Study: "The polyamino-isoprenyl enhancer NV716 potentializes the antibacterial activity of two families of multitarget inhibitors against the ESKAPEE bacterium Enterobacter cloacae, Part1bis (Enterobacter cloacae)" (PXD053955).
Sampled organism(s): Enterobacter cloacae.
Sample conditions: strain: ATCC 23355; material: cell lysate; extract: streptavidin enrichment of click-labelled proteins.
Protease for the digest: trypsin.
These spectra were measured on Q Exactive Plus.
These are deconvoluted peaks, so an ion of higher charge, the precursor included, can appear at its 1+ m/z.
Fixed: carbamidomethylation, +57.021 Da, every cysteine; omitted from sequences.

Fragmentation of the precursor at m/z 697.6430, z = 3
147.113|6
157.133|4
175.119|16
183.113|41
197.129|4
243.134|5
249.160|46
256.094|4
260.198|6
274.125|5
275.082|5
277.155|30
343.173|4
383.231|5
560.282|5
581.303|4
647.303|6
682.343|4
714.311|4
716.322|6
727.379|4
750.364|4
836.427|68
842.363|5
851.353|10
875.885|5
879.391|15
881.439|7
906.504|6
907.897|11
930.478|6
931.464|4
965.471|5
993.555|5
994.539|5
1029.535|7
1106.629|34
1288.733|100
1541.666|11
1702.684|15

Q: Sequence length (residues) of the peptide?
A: 17 residues.

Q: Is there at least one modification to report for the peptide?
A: Yes. The peptide carries the following: oxidation on M9.

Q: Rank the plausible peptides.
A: {"YLLCNADEM[+15.9949]EPGTYKDR": "99%"}

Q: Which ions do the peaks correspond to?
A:
175.119,y1
581.303,y4
836.427,y7
965.471,y8
714.311,y12^2+
1541.666,y13
851.353,y14^2+
907.897,y15^2+
277.155,b2
875.885,y15-CH4SO^2+
249.160,a2

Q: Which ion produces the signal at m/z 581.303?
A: Ion: y4. m/z: 581.303. Corresponds to the last 4 residues (YKDR), charge 1+.

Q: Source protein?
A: NADH-quinone oxidoreductase subunit F (DN595_02430, A0AB37VNU4), residues 86 to 102; number of other genes with the same peptide: 1.

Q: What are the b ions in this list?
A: b2.